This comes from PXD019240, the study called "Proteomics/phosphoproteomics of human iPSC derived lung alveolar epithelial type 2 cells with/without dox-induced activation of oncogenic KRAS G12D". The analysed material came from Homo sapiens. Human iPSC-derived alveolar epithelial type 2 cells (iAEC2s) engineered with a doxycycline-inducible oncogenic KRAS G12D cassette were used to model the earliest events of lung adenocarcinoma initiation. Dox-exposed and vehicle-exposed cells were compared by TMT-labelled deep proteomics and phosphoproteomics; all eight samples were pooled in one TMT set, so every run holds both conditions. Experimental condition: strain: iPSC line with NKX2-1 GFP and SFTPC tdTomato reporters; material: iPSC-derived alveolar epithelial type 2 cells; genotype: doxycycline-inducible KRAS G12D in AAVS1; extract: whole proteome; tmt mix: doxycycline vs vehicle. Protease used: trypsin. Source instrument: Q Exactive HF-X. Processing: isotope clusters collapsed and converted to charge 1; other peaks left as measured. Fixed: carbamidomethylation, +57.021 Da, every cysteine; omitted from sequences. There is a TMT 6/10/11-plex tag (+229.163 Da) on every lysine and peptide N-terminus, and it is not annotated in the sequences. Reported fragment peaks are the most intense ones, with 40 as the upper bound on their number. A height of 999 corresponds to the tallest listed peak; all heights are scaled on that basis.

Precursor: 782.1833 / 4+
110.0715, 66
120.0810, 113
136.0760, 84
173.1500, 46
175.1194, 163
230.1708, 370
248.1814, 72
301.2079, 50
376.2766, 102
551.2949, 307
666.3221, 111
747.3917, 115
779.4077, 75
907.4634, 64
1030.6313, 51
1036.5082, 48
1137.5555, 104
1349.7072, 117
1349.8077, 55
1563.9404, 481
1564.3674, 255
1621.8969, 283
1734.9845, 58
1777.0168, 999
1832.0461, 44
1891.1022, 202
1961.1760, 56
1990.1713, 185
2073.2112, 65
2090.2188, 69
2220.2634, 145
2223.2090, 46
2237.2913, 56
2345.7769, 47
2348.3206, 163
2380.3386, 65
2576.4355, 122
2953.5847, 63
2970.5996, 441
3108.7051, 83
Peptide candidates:
1. ASMIDKAKEDIVTEQIDFSAAR (prob. 90%)
Modified residues: only the fixed ones; Calculated mass: 3124.7047 Da; Error: -0.2 ppm; Matched intensity: 45%; Bond coverage: 10 of 21; Neutral mass: 3124.704 Da; Order not fixed by the main ion series: S2-D5, K6-D10, I11-V12, F18-A21
Assignments: 120.0810: imm F, 175.1194: y1, 230.1708: tag ion, 301.2079: b1, 551.2949: y5, 666.3221: y6, 747.3917: b5, 779.4077: y7, 907.4634: y8, 1036.5082: y9, 1137.5555: y10, 1349.7072: y12, 1777.0168: b10, 2090.2188: b13